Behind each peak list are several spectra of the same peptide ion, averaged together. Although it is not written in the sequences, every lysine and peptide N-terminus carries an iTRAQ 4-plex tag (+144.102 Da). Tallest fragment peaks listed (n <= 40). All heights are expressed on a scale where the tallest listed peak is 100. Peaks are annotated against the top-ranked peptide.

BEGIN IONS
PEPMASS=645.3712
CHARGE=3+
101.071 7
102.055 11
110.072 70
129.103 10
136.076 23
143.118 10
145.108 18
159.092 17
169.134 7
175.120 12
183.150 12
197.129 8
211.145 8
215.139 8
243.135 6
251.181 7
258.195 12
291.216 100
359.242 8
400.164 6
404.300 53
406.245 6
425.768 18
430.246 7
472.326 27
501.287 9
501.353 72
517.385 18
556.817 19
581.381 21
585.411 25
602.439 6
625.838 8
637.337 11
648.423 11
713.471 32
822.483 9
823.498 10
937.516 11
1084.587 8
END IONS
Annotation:
m/z 291.216: y1+ +K
m/z 404.300: y2+ +I
m/z 501.353: y3+ +P
m/z 251.181: y3++
m/z 648.423: y4+ +F
m/z 822.483: y6+ +SS
m/z 937.516: y7+ +D
m/z 1084.587: y8+ +F
m/z 258.195: b1+ +L
m/z 359.242: b2+ +T
m/z 472.326: b3+ +L
m/z 585.411: b4+ +L
m/z 713.471: b5+ +Q
m/z 425.768: b6++ +H
m/z 556.817: b8++ +FD
m/z 183.150: internal-PI-CO
m/z 197.129: internal-TL-H2O
m/z 211.145: internal-PI
m/z 215.139: internal-TL
m/z 400.164: internal-HFD
m/z 101.071: immonium Q
m/z 110.072: immonium H
m/z 145.108: intact tag
m/z 823.498: y6+ isotope
ID: LTLLQHFDSSFPIK [99%]
Formula: C86[13C]6H144N20[15N]2O23
Backbone bonds with an ion: 12 of 13

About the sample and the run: The sample was sourced from Plasmodium falciparum. The spectra were recorded with HCD fragmentation.